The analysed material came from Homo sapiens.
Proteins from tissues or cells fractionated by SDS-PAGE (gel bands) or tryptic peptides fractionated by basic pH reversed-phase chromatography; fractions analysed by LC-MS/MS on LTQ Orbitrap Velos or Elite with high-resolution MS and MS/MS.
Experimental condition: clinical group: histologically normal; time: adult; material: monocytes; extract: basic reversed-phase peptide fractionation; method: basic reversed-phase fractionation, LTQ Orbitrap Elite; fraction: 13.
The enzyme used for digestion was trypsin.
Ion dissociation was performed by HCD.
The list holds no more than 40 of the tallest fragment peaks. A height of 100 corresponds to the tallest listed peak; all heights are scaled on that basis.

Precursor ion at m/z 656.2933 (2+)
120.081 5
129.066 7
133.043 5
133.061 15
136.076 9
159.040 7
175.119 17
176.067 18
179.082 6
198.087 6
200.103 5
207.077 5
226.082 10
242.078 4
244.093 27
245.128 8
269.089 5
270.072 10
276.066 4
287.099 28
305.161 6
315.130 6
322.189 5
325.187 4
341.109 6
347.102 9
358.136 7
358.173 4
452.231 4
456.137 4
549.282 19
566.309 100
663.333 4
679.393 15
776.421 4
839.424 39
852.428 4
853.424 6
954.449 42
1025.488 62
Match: (+43.01)-N(+0.98)QADC(+57.02)IPFFR
Probability: 0.90
Also possible: (+43.01)-NQ(+0.98)ADC(+57.02)IPFFR, 0.10
Same sequence; the site is what is uncertain.
Mods: carbamylation on the N-terminus, deamidation on N1 and carbamidomethylation on C5
Theoretical neutral mass: 1310.5714 Da
Protein match: Myeloperoxidase (MPO, P05164)
Location: 305-314
Peak annotations for the first candidate:
| m/z | ion |
|---|---|
| 120.081 | immonium F |
| 133.043 | immonium C(cam) |
| 159.040 | b1 |
| 175.119 | y1 |
| 200.103 | internal QA |
| 245.128 | internal PF |
| 269.089 | b2-H2O |
| 270.072 | b2-NH3 |
| 276.066 | internal DC(+57.02) |
| 287.099 | b2 |
| 305.161 | y2-NH3 |
| 315.130 | internal QAD |
| 322.189 | y2 |
| 341.109 | b3-NH3 |
| 347.102 | internal ADC(+57.02) |
| 358.136 | b3 |
| 452.231 | y3-NH3 |
| 456.137 | b4-NH3 |
| 549.282 | y4-NH3 |
| 566.309 | y4 |
| 679.393 | y5 |
| 839.424 | y6 |
| 954.449 | y7 |
| 1025.488 | y8 |